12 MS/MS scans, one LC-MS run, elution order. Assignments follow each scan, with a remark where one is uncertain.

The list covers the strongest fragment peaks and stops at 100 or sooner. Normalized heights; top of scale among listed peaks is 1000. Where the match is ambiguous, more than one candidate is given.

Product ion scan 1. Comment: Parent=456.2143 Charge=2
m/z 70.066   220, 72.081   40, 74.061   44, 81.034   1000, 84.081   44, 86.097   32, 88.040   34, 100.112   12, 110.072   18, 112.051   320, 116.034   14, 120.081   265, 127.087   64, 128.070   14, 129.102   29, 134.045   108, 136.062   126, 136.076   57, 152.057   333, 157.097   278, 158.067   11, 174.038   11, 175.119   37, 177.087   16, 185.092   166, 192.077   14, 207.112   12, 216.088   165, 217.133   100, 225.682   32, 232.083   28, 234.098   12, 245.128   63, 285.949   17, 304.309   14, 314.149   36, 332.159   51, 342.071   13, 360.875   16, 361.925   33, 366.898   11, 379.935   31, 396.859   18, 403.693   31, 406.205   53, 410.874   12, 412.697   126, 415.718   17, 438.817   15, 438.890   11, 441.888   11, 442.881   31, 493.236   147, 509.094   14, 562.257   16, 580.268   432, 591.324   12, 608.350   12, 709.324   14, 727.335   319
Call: SPFSSSSGR, probability 0.99
Backbone bonds with an ion: 6 of 8
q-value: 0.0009
Protein: Methylcrotonoyl-CoA carboxylase subunit alpha, mitochondrial (MCCC1, Q96RQ3)
Fragment annotation: 70.07 (immonium P), 120.08 (immonium F), 157.10 (a2), 175.12 (y1), 185.09 (b2), 217.13 (int(PF-CO)), 245.13 (int(PF)), 314.15 (b3-H2O), 332.16 (b3), 403.69 (y8-H2O++), 406.21 (y4), 412.70 (y8++), 493.24 (y5), 562.26 (y6-H2O), 580.27 (y6), 709.32 (y7-H2O), 727.34 (y7)

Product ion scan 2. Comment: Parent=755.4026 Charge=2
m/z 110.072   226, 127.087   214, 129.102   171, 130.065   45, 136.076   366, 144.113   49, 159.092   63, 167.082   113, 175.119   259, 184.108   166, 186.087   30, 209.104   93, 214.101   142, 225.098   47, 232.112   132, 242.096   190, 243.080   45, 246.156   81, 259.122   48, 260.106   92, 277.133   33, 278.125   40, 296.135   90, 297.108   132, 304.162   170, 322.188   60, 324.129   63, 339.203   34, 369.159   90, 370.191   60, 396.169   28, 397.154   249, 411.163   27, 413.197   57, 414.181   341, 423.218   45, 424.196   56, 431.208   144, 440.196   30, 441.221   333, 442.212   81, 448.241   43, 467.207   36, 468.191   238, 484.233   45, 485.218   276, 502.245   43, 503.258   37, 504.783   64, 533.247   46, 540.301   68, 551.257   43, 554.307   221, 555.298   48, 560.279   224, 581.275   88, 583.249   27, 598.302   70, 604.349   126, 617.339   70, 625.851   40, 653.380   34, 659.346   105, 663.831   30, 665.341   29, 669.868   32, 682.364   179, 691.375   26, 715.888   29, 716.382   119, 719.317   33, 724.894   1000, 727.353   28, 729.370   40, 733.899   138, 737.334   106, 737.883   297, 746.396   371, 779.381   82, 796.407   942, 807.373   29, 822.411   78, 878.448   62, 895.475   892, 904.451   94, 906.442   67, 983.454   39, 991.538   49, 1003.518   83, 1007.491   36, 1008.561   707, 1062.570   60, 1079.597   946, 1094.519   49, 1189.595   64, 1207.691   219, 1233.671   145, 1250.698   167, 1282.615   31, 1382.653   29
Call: QMK(+43.01)ALVNQLHER, probability 0.90
Backbone bonds with an ion: 11 of 11
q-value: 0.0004
Protein: Methylcrotonoyl-CoA carboxylase beta chain, mitochondrial (MCCC2, Q9HCC0)
Fragment annotation: 110.07 (immonium H), 175.12 (y1), 232.11 (a2), 242.10 (b2-H2O), 243.08 (b2-NH3), 260.11 (b2), 304.16 (y2), 413.20 (b3-H2O), 414.18 (b3-NH3), 424.20 (y3-NH3), 431.21 (b3), 441.22 (y3), 448.24 (y7++), 484.23 (b4-H2O), 485.22 (b4-NH3), 502.25 (b4), 504.78 (y8++), 540.30 (y9++), 554.31 (y4), 598.30 (b5-NH3), 617.34 (y10-NH3++), 625.85 (y10++), 659.35 (b11-H2O++), 665.34 (y5-NH3), 682.36 (y5), 691.38 (y11++), 746.40 (precursor-H2O++), 779.38 (y6-NH3), 796.41 (y6), 878.45 (y7-NH3), 895.48 (y7), 991.54 (y8-NH3), 1008.56 (y8), 1062.57 (y9-NH3), 1079.60 (y9), 1233.67 (y10-NH3), 1250.70 (y10)

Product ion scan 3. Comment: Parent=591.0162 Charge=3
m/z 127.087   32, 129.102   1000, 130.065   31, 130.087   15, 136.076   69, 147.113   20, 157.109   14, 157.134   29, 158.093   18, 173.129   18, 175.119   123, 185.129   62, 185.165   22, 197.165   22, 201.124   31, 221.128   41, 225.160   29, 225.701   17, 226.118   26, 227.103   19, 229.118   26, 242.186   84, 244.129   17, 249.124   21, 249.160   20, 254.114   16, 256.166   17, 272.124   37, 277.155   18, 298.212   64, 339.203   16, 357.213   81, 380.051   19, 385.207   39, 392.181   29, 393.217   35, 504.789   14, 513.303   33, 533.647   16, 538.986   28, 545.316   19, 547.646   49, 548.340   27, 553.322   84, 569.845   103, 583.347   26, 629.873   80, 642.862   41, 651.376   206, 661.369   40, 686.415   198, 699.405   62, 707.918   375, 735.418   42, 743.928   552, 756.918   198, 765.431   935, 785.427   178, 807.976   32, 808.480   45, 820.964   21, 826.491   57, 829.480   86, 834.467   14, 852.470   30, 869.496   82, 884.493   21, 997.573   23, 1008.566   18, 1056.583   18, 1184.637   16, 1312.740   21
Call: LKDLYIRPNIAQK(+43.01)R, probability 0.80
Fragment annotation: 136.08 (immonium Y), 157.11 (y1-H2O), 157.13 (int(IA-CO)), 158.09 (y1-NH3), 175.12 (y1), 185.13 (int(IA)), 201.12 (int(DL-CO)), 225.16 (b2-NH3), 229.12 (int(DL)), 242.19 (b2), 244.13 (int(KD)), 249.16 (int(LY-CO)), 277.16 (int(LY)), 339.20 (b3-H2O), 357.21 (b3), 392.18 (int(DLY)), 504.79 (y8-NH3++), 513.30 (y8++), 545.32 (y4), 553.32 (y13+++), 569.85 (y9++), 642.86 (y10-NH3++), 651.38 (y10++), 699.41 (y11-NH3++), 707.92 (y11++), 756.92 (y12-NH3++), 765.43 (y12++), 820.96 (y13-NH3++), 829.48 (y13++), 852.47 (y7-NH3), 869.50 (y7), 1008.57 (y8-NH3)

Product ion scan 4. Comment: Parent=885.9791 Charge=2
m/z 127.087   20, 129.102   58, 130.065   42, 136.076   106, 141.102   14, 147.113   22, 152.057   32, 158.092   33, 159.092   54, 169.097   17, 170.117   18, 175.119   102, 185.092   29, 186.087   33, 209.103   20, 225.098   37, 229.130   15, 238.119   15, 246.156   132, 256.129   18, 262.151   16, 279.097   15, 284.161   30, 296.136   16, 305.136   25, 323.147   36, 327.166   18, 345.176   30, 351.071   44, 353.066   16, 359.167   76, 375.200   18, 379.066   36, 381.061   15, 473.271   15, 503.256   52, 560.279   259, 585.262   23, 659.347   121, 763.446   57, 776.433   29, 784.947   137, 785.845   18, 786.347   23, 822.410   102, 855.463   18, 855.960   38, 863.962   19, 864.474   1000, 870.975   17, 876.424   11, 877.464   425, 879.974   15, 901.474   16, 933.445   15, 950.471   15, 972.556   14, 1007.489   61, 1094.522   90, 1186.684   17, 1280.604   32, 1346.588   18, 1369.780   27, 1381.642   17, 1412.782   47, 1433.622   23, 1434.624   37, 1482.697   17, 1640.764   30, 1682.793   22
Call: SDRPELTGAK(+43.01)VVVSGGR, probability 0.40
Fragment annotation: 158.09 (y1-NH3), 175.12 (y1), 359.17 (b3), 585.26 (b5), 776.43 (y15-NH3++), 784.95 (y15++), 877.46 (precursor-NH3++), 972.56 (y10), 1186.68 (y12), 1412.78 (y14)

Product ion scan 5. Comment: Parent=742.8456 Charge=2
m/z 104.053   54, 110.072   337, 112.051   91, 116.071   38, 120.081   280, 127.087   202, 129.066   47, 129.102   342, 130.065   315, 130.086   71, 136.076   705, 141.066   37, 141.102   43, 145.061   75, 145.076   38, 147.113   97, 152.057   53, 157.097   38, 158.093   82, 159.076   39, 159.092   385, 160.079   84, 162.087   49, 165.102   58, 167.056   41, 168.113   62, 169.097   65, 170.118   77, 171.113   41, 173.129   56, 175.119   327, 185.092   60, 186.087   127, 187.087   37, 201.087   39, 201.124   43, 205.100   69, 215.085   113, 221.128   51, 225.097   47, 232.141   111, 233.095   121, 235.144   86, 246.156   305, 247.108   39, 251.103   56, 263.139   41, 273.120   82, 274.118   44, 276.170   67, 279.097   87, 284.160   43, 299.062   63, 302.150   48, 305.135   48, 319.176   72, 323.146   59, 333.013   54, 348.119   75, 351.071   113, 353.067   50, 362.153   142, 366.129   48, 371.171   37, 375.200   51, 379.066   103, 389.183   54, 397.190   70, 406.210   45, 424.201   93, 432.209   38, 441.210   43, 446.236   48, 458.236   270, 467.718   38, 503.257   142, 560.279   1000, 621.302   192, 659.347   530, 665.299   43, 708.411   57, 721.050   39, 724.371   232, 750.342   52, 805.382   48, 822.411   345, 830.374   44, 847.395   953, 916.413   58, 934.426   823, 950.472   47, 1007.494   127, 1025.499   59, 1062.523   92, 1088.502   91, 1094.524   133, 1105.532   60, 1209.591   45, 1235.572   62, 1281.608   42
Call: MTFK(+43.01)SPEYPEGR, probability 0.90
Backbone bonds with an ion: 9 of 11
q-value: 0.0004
Protein: Acetyl-CoA carboxylase 1 (ACACA, Q13085)
Fragment annotation: 104.05 (immonium M), 120.08 (immonium F), 136.08 (immonium Y), 158.09 (y1-NH3), 175.12 (y1), 205.10 (a2), 215.09 (b2-H2O), 232.14 (y2), 233.10 (b2), 362.15 (b3-H2O), 406.21 (int(FK(+43.01)S)), 424.20 (y7++), 441.21 (y4-NH3), 458.24 (y4), 467.72 (y8++), 503.26 (int(FK(+43.01)SP)), 621.30 (y5), 750.34 (y6), 830.37 (y7-NH3), 847.40 (y7), 916.41 (y8-H2O), 934.43 (y8), 1088.50 (y9-NH3), 1105.53 (y9), 1235.57 (y10-NH3)

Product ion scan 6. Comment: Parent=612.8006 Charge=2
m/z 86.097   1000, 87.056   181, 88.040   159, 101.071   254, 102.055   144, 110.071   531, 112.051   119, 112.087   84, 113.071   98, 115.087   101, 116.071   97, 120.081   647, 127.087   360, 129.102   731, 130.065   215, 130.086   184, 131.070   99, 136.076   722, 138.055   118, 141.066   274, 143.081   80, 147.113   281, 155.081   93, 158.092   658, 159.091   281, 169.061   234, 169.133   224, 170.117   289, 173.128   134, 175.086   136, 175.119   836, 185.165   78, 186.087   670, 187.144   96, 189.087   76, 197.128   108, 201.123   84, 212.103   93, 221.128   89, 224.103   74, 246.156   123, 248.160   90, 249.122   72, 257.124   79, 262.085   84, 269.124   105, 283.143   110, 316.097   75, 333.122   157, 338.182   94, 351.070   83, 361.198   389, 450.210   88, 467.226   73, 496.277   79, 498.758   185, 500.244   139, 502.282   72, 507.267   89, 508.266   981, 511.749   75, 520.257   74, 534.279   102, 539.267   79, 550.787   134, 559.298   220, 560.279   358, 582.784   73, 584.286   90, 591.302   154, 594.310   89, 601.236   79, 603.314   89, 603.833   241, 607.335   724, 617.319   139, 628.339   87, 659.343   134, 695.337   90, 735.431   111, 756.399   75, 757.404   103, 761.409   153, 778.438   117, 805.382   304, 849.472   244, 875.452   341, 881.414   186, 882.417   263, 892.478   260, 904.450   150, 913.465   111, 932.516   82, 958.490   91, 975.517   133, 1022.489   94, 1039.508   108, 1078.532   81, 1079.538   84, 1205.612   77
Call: NAM(+15.99)NK(+43.01)VFWR, probability 0.90
Backbone bonds with an ion: 7 of 8
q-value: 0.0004
Protein: Delta(3,5)-Delta(2,4)-dienoyl-CoA isomerase, mitochondrial (ECH1, Q13011)
Fragment annotation: 87.06 (a1), 112.09 (immonium R-NH3), 120.08 (immonium F), 158.09 (a2), 159.09 (immonium W), 169.06 (b2-NH3), 175.12 (y1), 186.09 (b2), 269.12 (b3-CH4SO), 316.10 (b3-NH3), 333.12 (b3), 361.20 (y2), 508.27 (y3), 511.75 (y7-NH3++), 520.26 (y7++), 601.24 (b5-NH3), 607.34 (y4), 761.41 (y5-NH3), 778.44 (y5), 875.45 (y6-NH3), 892.48 (y6), 975.52 (y7-CH4SO), 1022.49 (y7-NH3), 1039.51 (y7)

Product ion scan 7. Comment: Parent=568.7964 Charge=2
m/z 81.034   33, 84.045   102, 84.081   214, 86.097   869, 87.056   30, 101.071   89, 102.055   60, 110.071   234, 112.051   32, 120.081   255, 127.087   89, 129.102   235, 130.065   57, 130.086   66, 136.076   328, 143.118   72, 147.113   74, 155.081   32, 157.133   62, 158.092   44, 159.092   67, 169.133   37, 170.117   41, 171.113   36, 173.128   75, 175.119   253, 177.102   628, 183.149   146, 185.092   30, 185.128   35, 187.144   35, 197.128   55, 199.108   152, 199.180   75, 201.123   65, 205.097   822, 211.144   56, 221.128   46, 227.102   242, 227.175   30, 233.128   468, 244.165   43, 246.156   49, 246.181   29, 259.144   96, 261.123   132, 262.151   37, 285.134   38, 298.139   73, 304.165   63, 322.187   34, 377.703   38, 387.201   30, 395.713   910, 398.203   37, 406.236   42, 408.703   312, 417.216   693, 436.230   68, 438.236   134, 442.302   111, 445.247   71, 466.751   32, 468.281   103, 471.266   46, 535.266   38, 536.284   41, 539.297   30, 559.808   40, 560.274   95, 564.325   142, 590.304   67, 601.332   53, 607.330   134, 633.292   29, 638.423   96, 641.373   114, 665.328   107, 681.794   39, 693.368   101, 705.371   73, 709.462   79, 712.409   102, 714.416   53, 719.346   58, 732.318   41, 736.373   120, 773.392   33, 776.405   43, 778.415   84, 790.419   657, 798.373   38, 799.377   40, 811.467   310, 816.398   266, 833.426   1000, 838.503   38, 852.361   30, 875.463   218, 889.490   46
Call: GFVPEK(+43.01)NFR, probability 0.90
Backbone bonds with an ion: 7 of 8
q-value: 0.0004
Protein: Thyroid hormone receptor-associated protein 3 (THRAP3, Q9Y2W1)
Fragment annotation: 84.05 (immonium E-H2O), 87.06 (immonium N), 102.06 (immonium E), 120.08 (immonium F), 158.09 (y1-NH3), 175.12 (y1), 177.10 (a2), 205.10 (b2), 304.17 (b3), 322.19 (y2), 398.20 (int(PEK(+43.01))), 408.70 (y6-NH3++), 417.22 (y6++), 436.23 (y3), 466.75 (y7++), 590.30 (y4-NH3), 607.33 (y4), 719.35 (y5-NH3), 736.37 (y5), 798.37 (b7-NH3), 816.40 (y6-NH3), 833.43 (y6)

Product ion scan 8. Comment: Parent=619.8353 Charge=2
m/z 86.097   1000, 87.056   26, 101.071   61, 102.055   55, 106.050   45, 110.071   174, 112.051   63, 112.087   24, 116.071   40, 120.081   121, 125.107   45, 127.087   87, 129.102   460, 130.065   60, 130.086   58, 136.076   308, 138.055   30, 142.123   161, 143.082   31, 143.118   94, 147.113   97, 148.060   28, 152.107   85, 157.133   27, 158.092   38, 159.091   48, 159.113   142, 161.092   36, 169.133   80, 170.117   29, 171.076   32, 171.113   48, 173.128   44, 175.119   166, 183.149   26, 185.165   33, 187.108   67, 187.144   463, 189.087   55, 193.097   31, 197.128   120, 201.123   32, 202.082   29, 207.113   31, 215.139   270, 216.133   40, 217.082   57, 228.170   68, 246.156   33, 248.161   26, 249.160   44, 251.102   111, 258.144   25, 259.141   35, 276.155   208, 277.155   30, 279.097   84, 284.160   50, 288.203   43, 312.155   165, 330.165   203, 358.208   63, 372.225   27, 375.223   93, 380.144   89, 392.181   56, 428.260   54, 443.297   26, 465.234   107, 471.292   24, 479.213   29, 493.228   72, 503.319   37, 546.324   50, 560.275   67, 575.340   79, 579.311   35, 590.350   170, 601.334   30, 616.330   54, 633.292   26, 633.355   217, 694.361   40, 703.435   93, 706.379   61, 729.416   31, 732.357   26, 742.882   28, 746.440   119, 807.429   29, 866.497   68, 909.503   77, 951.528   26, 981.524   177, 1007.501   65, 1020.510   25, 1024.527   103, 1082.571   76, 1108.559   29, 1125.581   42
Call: LTDYISK(+43.01)VKE, probability 0.90
Backbone bonds with an ion: 9 of 9
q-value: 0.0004
Protein: PRA1 family protein 3 (ARL6IP5, O75915)
Fragment annotation: 86.10 (immonium L/I), 102.06 (immonium E), 136.08 (immonium Y), 148.06 (y1), 173.13 (int(IS-CO)), 187.14 (a2), 189.09 (int(TD-CO)), 197.13 (b2-H2O), 201.12 (int(IS)), 215.14 (b2), 217.08 (int(TD)), 228.17 (int(VK)), 249.16 (int(YI-CO)), 251.10 (int(DY-CO)), 258.14 (y2-H2O), 259.14 (int(SK(+43.01))), 276.16 (y2), 277.16 (int(YI)), 279.10 (int(DY)), 312.16 (b3-H2O), 330.17 (b3), 358.21 (int(SK(+43.01)V)), 372.23 (int(ISK(+43.01))), 375.22 (y3), 380.14 (int(TDY)), 392.18 (int(DYI)), 465.23 (a4), 471.29 (int(ISK(+43.01)V)), 479.21 (int(DYIS)), 493.23 (b4), 546.32 (y4), 616.33 (y5-NH3), 633.36 (y5), 729.42 (y6-NH3), 746.44 (y6), 909.50 (y7), 1007.50 (y8-NH3), 1024.53 (y8), 1108.56 (y9-NH3), 1125.58 (y9)

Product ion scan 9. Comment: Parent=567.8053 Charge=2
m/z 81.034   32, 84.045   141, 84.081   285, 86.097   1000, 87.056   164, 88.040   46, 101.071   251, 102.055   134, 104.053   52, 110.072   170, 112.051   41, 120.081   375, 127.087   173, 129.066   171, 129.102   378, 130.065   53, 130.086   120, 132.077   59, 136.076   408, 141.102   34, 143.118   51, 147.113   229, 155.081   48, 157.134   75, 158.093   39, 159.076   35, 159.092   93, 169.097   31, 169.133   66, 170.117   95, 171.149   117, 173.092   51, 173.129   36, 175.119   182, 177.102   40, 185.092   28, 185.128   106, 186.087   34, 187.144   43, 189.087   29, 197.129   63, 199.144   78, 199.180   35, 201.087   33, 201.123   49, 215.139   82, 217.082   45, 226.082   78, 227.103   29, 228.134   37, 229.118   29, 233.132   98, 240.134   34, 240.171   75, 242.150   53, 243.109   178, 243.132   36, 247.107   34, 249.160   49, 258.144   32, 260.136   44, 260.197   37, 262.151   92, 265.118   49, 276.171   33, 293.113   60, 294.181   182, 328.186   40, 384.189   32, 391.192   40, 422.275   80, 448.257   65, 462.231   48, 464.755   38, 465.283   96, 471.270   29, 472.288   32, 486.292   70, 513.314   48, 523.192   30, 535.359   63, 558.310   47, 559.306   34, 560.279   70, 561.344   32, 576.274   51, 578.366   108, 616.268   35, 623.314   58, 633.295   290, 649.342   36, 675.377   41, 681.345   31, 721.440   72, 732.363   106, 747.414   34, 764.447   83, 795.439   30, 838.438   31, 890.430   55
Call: GANQWIK(+43.01)FK, probability 0.90
Backbone bonds with an ion: 7 of 8
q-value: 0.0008
Protein: Pyruvate dehydrogenase E1 component subunit alpha, somatic form, mitochondrial (PDHA1, P08559)
Fragment annotation: 84.05 (immonium Q-NH3), 84.08 (immonium K-NH3), 86.10 (immonium L/I), 87.06 (immonium N), 101.07 (a2), 120.08 (immonium F), 129.07 (b2), 129.10 (y1-H2O), 130.09 (y1-NH3), 147.11 (y1), 159.09 (immonium W), 226.08 (b3-NH3), 243.11 (b3), 276.17 (y2-H2O), 294.18 (y2), 448.26 (y3-NH3), 465.28 (y3), 471.27 (int(WIK(+43.01))), 561.34 (y4-NH3), 578.37 (y4), 747.41 (y5-NH3), 764.45 (y5)

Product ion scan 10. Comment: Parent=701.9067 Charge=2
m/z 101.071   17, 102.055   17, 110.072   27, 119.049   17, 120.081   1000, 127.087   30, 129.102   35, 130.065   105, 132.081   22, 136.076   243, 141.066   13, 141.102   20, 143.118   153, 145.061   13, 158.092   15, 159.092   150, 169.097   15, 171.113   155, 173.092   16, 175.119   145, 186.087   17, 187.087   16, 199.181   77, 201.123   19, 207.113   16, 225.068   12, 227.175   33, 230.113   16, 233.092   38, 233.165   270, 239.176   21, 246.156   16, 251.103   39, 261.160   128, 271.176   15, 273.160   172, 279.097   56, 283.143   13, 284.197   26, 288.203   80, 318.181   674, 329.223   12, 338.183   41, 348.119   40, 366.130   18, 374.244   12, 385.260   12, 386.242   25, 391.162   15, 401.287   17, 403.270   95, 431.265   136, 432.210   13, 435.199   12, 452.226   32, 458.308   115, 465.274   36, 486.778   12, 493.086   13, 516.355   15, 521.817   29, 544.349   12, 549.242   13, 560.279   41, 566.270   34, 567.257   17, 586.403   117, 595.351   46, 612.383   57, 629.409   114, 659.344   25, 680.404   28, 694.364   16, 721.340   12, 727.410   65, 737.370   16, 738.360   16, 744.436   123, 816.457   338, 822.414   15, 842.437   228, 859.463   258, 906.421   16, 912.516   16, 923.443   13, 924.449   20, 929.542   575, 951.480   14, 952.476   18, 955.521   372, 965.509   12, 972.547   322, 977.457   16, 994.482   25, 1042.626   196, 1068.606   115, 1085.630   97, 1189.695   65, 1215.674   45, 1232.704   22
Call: GLFIIDDK(+43.01)GILR, probability 0.90
Backbone bonds with an ion: 10 of 11
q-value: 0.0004
Fragment annotation: 120.08 (immonium F), 143.12 (a2), 158.09 (y1-NH3), 171.11 (b2), 175.12 (y1), 199.18 (int(II-CO)), 227.18 (int(II)), 233.17 (int(LF-CO)), 261.16 (int(LF)), 271.18 (y2-NH3), 284.20 (int(GIL)), 288.20 (y2), 318.18 (b3), 374.24 (int(LFI)), 401.29 (y3), 403.27 (a4), 431.27 (b4), 458.31 (y4), 486.78 (y8++), 516.36 (a5), 544.35 (b5), 612.38 (y5-NH3), 629.41 (y5), 727.41 (y6-NH3), 744.44 (y6), 842.44 (y7-NH3), 859.46 (y7), 955.52 (y8-NH3), 972.55 (y8), 1068.61 (y9-NH3), 1085.63 (y9), 1215.67 (y10-NH3), 1232.70 (y10)

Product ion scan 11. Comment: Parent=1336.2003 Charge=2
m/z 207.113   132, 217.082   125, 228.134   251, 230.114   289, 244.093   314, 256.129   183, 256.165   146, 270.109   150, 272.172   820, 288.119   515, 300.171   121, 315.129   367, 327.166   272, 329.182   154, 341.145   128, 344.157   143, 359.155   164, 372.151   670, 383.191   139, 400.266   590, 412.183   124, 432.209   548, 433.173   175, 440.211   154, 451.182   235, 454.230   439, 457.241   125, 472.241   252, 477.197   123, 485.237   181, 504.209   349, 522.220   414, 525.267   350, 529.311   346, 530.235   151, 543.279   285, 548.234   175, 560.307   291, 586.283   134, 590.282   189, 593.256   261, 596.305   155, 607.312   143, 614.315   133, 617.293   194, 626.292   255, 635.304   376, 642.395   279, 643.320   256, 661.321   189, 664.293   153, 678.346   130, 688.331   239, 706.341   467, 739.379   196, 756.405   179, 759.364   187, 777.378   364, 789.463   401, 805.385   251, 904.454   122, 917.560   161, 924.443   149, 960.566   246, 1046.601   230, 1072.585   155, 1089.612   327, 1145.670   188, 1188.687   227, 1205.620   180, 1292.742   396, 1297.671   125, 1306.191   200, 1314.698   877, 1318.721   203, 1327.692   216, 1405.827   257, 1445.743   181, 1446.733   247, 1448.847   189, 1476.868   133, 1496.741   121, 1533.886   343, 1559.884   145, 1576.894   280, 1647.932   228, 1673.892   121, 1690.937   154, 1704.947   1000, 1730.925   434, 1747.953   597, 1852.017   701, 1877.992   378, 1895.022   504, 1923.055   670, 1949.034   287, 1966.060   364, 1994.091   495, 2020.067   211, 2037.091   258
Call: no confident match

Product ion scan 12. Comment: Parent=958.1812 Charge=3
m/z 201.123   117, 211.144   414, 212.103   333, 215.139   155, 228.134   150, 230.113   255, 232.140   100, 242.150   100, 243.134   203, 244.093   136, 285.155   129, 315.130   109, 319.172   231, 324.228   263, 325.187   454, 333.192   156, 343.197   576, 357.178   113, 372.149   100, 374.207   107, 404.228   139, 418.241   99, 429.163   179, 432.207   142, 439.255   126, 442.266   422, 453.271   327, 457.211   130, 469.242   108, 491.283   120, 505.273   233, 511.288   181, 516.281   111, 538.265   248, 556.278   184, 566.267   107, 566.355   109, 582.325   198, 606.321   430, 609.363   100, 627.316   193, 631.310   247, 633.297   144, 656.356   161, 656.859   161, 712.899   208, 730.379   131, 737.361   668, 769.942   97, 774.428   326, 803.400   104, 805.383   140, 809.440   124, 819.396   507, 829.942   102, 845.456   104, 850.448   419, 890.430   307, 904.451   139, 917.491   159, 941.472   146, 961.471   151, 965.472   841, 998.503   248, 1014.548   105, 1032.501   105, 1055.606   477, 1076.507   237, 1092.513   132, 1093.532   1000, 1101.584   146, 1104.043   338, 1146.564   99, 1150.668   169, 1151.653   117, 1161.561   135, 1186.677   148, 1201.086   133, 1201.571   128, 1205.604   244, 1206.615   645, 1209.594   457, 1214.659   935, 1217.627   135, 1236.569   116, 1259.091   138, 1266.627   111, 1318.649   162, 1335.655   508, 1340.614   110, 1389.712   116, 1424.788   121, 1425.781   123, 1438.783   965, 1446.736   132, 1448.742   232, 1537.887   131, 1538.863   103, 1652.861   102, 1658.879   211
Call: LM(+15.99)K(+43.01)TLRDPSLPLLELQDIMTSVSGR, probability 0.90
Backbone bonds with an ion: 16 of 24
Protein: Acetyl-CoA carboxylase 1 (ACACA, Q13085)
Fragment annotation: 232.14 (y2), 319.17 (y3), 324.23 (int(LPL)), 357.18 (int(LQD)), 418.24 (y4), 453.27 (int(PLLE)), 505.27 (y5), 538.27 (y10-H2O++), 566.36 (int(PLLEL)), 606.32 (y6), 656.36 (b11++), 656.86 (b11++ isotope), 712.90 (b12++), 737.36 (y7), 829.94 (y15++), 850.45 (y8), 917.49 (b7), 965.47 (y9), 1014.55 (b8), 1076.51 (y10-NH3), 1093.53 (y10), 1206.62 (y11), 1214.66 (b10), 1335.66 (y12), 1424.79 (b12), 1425.78 (b12 isotope), 1448.74 (y13), 1537.89 (b13), 1658.88 (y15)

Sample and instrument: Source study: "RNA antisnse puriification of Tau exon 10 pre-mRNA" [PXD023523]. The sample material stems from Homo sapiens. Sample details: strain: SH-SY5Y; material: cells; genotype: stably expressing Tau minigene; treatment: Tau minigene pre-mRNA probe pull-down; extract: RNA antisense purification after UV crosslinking. Proteins were subjected to digestion with trypsin. The instrument was Q Exactive HF, and the fragmentation method was HCD.